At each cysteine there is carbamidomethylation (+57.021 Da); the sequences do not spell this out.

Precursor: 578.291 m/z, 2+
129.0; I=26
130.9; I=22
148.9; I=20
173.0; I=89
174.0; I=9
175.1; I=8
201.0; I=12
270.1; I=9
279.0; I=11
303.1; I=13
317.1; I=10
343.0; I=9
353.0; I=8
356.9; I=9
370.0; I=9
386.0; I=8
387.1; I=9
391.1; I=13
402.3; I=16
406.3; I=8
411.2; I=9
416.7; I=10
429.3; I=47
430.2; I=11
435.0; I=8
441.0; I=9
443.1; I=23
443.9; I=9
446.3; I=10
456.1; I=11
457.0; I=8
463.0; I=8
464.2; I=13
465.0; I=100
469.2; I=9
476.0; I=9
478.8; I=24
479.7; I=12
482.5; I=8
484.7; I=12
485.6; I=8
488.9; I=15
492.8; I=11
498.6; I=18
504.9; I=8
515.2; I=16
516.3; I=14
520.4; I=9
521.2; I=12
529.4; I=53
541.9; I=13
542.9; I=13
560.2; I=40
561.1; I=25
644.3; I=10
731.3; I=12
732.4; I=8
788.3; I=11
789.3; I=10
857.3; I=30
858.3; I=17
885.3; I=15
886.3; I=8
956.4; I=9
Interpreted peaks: y2 = 303.1, y3 = 402.3, y4 = 515.2, y5 = 644.3, y6 = 731.3, y7 = 788.3, b2 = 201.0, y1-H2O = 129.0, y8-H3PO4 = 857.3, y8-H3PO4^2 = 429.3, y9-H3PO4 = 956.4, b3-H3PO4 = 270.1, a2 = 173.0, precursor-H3PO4^2 = 529.4, y8-H3PO4 13C = 858.3
Top candidate: TVS(ph)GSEIVRK, 80% / TVSGS(ph)EIVRK, 15%

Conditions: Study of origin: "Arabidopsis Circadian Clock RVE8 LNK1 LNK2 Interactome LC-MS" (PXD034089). Taxon: Arabidopsis thaliana. Sample conditions: material: seedlings; medium: half-strength Murashige and Skoog agar with 1% sucrose; setting: 12 h light:12 h dark, 22 °C; treatment: RVE8-HFC bait; genotype: RVE8p::RVE8-HFC in rve8-1 mutant; time: ZT5. The peptides were measured on Orbitrap Fusion Lumos. The fragment scans are low resolution (about ±0.5 m/z).